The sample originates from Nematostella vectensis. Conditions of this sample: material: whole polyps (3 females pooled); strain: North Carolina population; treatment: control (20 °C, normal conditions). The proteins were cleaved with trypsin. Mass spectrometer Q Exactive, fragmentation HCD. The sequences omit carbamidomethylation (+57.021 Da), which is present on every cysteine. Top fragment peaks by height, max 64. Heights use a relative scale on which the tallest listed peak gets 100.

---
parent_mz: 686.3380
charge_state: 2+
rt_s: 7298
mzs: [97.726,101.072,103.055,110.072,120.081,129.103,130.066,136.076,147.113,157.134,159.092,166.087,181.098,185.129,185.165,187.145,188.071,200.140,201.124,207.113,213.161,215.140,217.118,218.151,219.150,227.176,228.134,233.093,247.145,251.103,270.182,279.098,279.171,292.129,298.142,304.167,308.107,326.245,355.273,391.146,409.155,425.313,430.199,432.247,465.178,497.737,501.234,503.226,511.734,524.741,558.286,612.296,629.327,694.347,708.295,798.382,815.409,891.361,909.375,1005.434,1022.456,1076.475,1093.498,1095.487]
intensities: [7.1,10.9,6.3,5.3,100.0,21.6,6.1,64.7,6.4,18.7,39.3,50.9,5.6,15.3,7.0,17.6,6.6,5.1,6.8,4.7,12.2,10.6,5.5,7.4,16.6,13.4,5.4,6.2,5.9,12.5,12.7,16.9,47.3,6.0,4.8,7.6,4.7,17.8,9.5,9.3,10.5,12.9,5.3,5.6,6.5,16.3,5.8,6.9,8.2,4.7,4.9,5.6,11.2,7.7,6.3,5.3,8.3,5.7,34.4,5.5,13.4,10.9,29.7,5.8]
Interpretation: YDWKDSNLALF
How sure: 0.99
Modified residues: none | Theoretical neutral mass: 1370.6507 Da | Share of listed intensity explained: 58% | Bond coverage: 7 of 10 | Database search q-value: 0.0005 | Cleavage: one end was not made by the enzyme | Order taken from the database: Y1-D2, K4-D5, S6-N7
Interpreted peaks:
mz,ion
166.087,y1
279.171,y2
279.098,b2
465.178,b3
708.295,b5
909.375,b7
1022.456,b8
511.734,b8++
1093.498,b9
891.361,b7-H2O
1005.434,b8-NH3
503.226,b8-NH3++
1076.475,b9-NH3
251.103,a2
157.134,int LA-CO
185.129,int LA
200.140,int NL-CO
228.134,int NL
120.081,Imm-F
136.076,Imm-Y
159.092,Imm-W